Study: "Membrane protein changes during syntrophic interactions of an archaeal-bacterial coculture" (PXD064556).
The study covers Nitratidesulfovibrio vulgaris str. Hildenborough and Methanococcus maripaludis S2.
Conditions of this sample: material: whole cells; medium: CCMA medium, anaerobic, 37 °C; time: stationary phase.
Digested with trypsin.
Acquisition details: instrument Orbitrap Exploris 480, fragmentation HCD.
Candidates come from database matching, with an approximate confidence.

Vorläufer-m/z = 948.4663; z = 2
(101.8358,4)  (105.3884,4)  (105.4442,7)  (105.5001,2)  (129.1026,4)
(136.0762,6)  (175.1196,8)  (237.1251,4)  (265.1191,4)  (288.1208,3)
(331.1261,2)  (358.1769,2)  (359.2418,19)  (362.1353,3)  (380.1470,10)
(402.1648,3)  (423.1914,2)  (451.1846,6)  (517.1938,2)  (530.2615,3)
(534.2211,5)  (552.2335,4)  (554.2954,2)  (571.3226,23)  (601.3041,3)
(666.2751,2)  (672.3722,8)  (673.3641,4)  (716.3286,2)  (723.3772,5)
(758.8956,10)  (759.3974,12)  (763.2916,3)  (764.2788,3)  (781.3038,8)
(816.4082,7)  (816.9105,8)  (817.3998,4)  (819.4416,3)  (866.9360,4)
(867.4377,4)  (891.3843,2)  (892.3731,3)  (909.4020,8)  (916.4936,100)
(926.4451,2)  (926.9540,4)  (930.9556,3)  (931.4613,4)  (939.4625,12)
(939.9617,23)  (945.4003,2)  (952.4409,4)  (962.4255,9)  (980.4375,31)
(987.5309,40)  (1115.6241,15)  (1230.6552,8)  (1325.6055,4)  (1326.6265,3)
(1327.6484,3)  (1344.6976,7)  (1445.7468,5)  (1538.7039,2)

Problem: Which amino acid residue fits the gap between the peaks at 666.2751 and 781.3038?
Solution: The difference is 115.0287, which corresponds to aspartate (D), residue mass 115.0269.

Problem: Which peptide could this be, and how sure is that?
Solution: {"YTDATNDKAPFTPDALR": "almost certain, 99%"}

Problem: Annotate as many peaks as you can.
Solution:
- y1, 175.1196
- y3, 359.2418
- y5, 571.3226
- y6, 672.3722
- y7, 819.4416
- y8, 916.4936
- y9, 987.5309
- y10, 1115.6241
- y11, 1230.6552
- y12, 1344.6976
- y13, 1445.7468
- y13^2, 723.3772
- y14^2, 758.8956
- y15^2, 816.4082
- y16^2, 866.9360
- b2, 265.1191
- b3, 380.1470
- b4, 451.1846
- b5, 552.2335
- b6, 666.2751
- b7, 781.3038
- b8, 909.4020
- b9, 980.4375
- b12, 1325.6055
- y5-NH3, 554.2954
- b3-H2O, 362.1353
- b5-H2O, 534.2211
- b7-H2O, 763.2916
- b7-NH3, 764.2788
- b8-H2O, 891.3843
- b8-NH3, 892.3731
- b9-H2O, 962.4255
- a2, 237.1251
- a4, 423.1914
- a9, 952.4409
- precursor-H2O^2, 939.4625
- internal TDA, 288.1208
- internal TND, 331.1261
- internal NDK, 358.1769
- internal DATN, 402.1648
- imm Y, 136.0762
- y14^2 M+1, 759.3974
- y15^2 M+1, 816.9105
- y16^2 M+1, 867.4377
- precursor-H2O^2 M+1, 939.9617

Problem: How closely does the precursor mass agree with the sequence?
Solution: The calculated m/z comes out at 948.4603, for an error of +6.3 ppm.

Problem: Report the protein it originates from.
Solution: Leucine--tRNA ligase (leuS, Q72CT7, Nitratidesulfovibrio vulgaris), residues 509 to 525.

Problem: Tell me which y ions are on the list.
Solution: y1, y3, y5, y6, y7, y8, y9, y10, y11, y12, y13, y14, y15 and y16.

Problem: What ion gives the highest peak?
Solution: m/z 916.4936 represents y8, namely the last 8 residues (PFTPDALR), charge 1+.